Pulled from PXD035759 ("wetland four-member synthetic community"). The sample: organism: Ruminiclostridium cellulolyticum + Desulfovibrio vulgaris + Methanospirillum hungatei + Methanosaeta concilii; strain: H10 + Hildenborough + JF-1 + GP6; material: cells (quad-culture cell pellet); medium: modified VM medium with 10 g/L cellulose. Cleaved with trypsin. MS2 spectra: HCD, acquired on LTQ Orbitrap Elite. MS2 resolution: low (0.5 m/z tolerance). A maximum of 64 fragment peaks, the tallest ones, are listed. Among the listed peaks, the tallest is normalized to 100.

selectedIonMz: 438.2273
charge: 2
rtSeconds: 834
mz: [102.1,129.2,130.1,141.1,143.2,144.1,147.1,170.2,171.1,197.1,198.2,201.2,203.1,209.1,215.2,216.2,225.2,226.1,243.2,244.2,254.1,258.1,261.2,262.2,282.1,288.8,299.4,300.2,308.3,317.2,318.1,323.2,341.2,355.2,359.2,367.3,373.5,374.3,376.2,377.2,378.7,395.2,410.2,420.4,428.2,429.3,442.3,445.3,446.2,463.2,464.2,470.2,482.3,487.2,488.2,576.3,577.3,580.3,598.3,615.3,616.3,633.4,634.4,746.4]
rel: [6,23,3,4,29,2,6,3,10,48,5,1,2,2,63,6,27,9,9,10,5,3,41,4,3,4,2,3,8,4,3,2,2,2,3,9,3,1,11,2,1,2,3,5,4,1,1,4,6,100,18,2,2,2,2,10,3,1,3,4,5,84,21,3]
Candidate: ELGLSDNK
Probability: 99%
Close rivals: none
Calculated monoisotopic mass: 874.4396 Da
Explained intensity: 71%
Bond coverage: 7 of 7
From protein: NADH dehydrogenase (Ubiquinone) 24 kDa subunit (Ccel_2305, B8I4Y8)
Position in protein: 99-106
Taxon: Ruminiclostridium cellulolyticum
Residues whose order the peaks leave open: none
Peak assignments: 463.2 y4+ | 633.4 y6+ | 215.2 a2+ | 261.2 y2+ | 225.2 b2-H2O+ | 129.2 y1-H2O+ | 634.4 y6+ isotope | 464.2 y4+ isotope | 376.2 y3+ | 244.2 y2-NH3+ | 576.3 y5+ | 243.2 b2+ or y2-H2O+ | 308.3 y6-H2O++ | 147.1 y1+ | 102.1 a1+ | 446.2 y4-NH3+ | 616.3 y6-NH3+ | 288.8 y5++ | 445.3 y4-H2O+ | 317.2 y6++ | 300.2 b3+ | 577.3 y5+ isotope | 282.1 b3-H2O+ | 746.4 y7+ | 359.2 y3-NH3+ | 482.3 b5-H2O+ | 377.2 y3+ isotope